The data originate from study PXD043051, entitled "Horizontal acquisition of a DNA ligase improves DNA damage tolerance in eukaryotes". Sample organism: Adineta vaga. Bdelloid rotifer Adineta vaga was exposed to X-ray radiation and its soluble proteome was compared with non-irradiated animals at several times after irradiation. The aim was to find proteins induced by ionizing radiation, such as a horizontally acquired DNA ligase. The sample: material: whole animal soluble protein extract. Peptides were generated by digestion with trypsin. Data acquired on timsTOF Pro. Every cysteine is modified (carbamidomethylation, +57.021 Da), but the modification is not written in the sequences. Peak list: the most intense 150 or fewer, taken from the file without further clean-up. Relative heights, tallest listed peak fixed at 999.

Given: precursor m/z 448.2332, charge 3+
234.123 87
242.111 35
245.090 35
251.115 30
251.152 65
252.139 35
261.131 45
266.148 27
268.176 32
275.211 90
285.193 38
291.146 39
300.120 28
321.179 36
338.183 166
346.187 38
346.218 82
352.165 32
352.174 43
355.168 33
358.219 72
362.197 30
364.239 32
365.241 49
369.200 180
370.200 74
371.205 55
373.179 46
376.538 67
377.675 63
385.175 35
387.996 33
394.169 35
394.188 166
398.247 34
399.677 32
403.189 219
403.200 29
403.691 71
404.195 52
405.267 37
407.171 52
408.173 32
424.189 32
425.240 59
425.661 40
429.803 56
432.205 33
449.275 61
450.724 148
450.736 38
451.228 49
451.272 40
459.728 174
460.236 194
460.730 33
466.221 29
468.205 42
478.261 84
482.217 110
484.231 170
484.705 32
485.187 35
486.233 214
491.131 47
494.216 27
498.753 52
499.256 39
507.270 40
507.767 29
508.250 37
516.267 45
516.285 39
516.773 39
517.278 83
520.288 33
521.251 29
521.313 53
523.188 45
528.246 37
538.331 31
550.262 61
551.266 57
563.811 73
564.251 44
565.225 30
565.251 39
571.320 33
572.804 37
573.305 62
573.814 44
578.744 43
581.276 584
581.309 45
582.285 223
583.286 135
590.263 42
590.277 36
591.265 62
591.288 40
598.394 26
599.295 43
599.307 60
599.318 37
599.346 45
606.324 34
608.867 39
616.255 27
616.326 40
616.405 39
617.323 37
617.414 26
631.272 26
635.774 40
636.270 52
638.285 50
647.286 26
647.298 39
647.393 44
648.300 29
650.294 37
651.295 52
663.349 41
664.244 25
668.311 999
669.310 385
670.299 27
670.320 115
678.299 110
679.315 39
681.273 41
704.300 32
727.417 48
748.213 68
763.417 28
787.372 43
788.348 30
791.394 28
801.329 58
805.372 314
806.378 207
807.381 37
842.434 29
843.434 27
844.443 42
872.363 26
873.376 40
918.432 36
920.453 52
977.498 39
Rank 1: [-18.0106]-ESLIIHSPDGHR (confidence 0.55)
Annotation: int IH (251.15) | y(5)^2+ (291.15) | int SPD (300.12) | int IHS (338.18) | y(3)-NH3 (352.17) | y(3) (369.20) | y(3) 13C (370.20) | y(7)-H2O^2+ (394.19) | y(7)^2+ (403.19) | y(7)^2+ 13C (403.69) | y(7)^2+ 13C2 (404.20) | int PDGH (407.17) | b(4) (425.24) | y(8)-H2O^2+ (450.72) | y(8)-H2O^2+ 13C (451.23) | y(8)^2+ (459.73) | y(4)-H2O (466.22) | y(4) (484.23) | y(9)-H2O^2+ (507.27) | y(9)-H2O^2+ 13C (507.77) | b(10)^2+ (516.27) | b(10)^2+ 13C (516.77) | b(5) (538.33) | y(10)-H2O^2+ (563.81) | y(5)-NH3 (564.25) | y(10)^2+ (572.80) | y(5) (581.28) | y(5) 13C (582.29) | y(5) 13C2 (583.29) | y(11)^2+ (616.33) | y(6)-H2O (650.29) | y(6)-NH3 (651.30) | y(6) (668.31) | y(6) 13C (669.31) | y(7)-H2O (787.37) | y(7)-NH3 (788.35) | y(7) (805.37) | y(7) 13C (806.38) | y(7) 13C2 (807.38)